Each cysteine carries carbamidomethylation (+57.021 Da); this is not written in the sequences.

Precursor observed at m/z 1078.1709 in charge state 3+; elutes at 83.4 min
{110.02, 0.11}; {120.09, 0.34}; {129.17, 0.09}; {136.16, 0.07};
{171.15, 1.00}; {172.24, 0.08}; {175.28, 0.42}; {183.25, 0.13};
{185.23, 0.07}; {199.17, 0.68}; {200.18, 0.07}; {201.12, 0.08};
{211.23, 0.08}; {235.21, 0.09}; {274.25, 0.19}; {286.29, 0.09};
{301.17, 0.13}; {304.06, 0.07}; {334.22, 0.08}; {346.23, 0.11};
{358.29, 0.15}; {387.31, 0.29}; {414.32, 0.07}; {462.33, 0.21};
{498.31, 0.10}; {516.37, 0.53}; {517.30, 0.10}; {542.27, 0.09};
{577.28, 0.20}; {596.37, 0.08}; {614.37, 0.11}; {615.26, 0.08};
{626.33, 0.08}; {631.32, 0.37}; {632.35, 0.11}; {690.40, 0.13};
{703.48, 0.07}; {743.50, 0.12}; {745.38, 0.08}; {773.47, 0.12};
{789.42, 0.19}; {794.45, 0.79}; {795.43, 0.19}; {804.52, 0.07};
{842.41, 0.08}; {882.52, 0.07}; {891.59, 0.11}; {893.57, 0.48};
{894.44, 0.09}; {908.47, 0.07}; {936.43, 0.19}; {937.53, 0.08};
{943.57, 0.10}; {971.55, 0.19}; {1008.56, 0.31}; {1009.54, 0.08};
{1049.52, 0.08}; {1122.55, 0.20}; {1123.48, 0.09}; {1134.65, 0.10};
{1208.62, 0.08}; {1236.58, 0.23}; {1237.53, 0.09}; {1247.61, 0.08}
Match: VVFSSSNIHYLQGGSDGTM[Oxidation]NNDVYDELVR (0.99)
Elemental formula: C138H210N38O50S | Error: +4.0 ppm | Cleavages seen: 15 of 28 | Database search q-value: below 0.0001 | From protein: Putative tail sheath protein (SPN3US_0256, G5DEZ9) | Measured neutral mass: 3231.491 Da | Order taken from the database: S4-H9, L11-G14, S15-M19
Explained peaks: {"y1": 175.28, "y2": 274.25, "y3": 387.31, "y4": 516.37, "y5": 631.32, "y6": 794.45, "y7": 893.57, "y8": 1008.56, "y9": 1122.55, "y10": 1236.58, "b2": 199.17, "b3": 346.23, "b9": 971.55, "b10": 1134.65, "b14^2+": 745.38, "y4-H2O": 498.31, "y5-NH3": 614.37, "b7-H2O": 703.48, "a2": 171.15, "a9": 943.57, "Imm-H": 110.02, "Imm-F": 120.09, "Imm-Y": 136.16, "y4 M+1": 517.30, "y5 M+1": 632.35, "y6 M+1": 795.43, "y7 M+1": 894.44, "y8 M+1": 1009.54, "y9 M+1": 1123.48, "y10 M+1": 1237.53}

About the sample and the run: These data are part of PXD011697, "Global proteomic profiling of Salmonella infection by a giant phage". Sample: Salmonella phage SPN3US. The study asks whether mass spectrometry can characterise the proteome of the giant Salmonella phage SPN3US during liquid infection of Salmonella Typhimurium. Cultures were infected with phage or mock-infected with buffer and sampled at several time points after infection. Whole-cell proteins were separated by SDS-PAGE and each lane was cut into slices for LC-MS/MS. Sample conditions: material: cells; medium: M9CA medium with glucose. Cleaved with trypsin. For these measurements the instrument was Orbitrap Fusion Lumos. Fragment m/z values are accurate only to about 0.5.